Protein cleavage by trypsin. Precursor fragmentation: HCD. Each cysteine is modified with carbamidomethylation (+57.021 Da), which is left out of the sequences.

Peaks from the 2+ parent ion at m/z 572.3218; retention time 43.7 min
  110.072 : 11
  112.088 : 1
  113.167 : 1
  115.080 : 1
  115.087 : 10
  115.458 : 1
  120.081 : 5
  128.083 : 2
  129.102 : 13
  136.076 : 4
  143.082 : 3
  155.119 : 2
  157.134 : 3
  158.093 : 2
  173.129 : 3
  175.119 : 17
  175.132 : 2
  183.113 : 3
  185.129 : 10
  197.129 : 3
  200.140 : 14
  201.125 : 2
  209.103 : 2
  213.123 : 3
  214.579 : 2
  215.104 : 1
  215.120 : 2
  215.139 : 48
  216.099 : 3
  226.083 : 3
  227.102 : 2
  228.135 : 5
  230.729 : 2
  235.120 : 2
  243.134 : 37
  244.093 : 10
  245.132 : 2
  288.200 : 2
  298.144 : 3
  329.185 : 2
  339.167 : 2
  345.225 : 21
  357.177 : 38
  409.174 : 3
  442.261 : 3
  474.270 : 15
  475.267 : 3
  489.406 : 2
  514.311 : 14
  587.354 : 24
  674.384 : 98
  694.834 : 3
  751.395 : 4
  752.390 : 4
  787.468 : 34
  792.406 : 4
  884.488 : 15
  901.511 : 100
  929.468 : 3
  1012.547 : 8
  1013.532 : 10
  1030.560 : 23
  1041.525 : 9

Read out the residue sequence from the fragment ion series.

Given a precursor m/z of 572.3218 and a charge of 2+, the neutral mass equals 1142.629 Da.

Beginning at water plus a proton (19.018), read the y ions from the C-terminus:
y1 175.119: +156.101 = R
y2 288.200: +113.081 = L/I
y3 345.225: +57.025 = G
y4 474.270: +129.045 = E
y5 587.354: +113.084 = L/I
y6 674.384: +87.030 = S
y7 787.468: +113.084 = L/I
y8 901.511: +114.043 = N
y9 1030.560: +129.049 = maybe E
Last y ion to whole peptide (MH+): 113.08 = L/I

In the b series, reading runs from the N-terminus and begins at a proton (1.007):
b2 243.134: +242.127 = a gap that fits E + L/I, or K + N (order open)
b3 357.177: +114.043 = N

Sequence with mass gaps: L[129.049]NLSLEGLR. I and L are not distinguished.

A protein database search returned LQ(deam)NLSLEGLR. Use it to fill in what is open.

Q(deam) weighs 129.043, for the gap of 129.049.
Peptide mass: 1142.630 Da (calculated).

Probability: 99%
Peak annotations:
m/z 112.09: Imm-R-NH3
m/z 158.09: y_1-NH3
m/z 173.13: int. LS-CO
m/z 175.12: y_1
m/z 183.11: int. LS-H2O
m/z 200.14: int. NL-CO
m/z 201.13: int. LS
m/z 215.14: a_2
m/z 216.10: int. Q(deam)N-CO
m/z 228.14: int. NL
m/z 243.13: b_2
m/z 244.09: int. Q(deam)N
m/z 288.20: y_2
m/z 329.19: a_3
m/z 339.17: b_3-H2O
m/z 345.23: y_3
m/z 357.18: b_3
m/z 474.27: y_4
m/z 587.35: y_5
m/z 674.38: y_6
m/z 787.47: y_7
m/z 884.49: y_8-NH3
m/z 901.51: y_8
m/z 1012.55: y_9-H2O
m/z 1013.53: y_9-NH3
m/z 1030.56: y_9